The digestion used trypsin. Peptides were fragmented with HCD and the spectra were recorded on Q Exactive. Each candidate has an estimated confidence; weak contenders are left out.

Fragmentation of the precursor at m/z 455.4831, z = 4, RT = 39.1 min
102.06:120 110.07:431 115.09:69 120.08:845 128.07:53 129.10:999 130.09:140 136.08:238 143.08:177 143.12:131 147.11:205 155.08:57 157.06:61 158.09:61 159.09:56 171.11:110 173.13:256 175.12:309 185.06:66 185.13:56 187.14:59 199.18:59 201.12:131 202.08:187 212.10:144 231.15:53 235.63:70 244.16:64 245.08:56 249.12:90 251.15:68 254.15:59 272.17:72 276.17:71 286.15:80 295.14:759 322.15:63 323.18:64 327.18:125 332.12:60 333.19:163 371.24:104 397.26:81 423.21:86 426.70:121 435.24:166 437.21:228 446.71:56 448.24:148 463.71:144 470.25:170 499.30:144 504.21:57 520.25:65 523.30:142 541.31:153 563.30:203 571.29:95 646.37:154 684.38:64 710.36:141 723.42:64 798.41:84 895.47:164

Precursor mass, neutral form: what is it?
A neutral mass of 1817.903 Da follows from (m/z − 1.00728) × 4.

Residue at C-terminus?
R (arginine).

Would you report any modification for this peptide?
No modification to report.

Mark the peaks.
- 175.12: y1
- 333.19: y3
- 470.25: y4
- 235.63: y4++
- 571.29: y5
- 286.15: y5++
- 684.38: y6
- 798.41: y7
- 895.47: y8
- 448.24: y8++
- 276.17: b2
- 158.09: y1-NH3
- 102.06: imm(E)
- 110.07: imm(H)
- 120.08: imm(F)

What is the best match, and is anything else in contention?
KFEDEFKPNLTHTGR [secure, 99%]

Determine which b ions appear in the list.
b2.

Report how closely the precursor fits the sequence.
The m/z should be 455.4838 in theory, so the error is -1.5 ppm.

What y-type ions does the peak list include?
y1, y3, y4, y5, y6, y7 and y8.

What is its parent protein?
RING-type E3 ubiquitin transferase (CYC4, Q7K231), residues 349 to 363.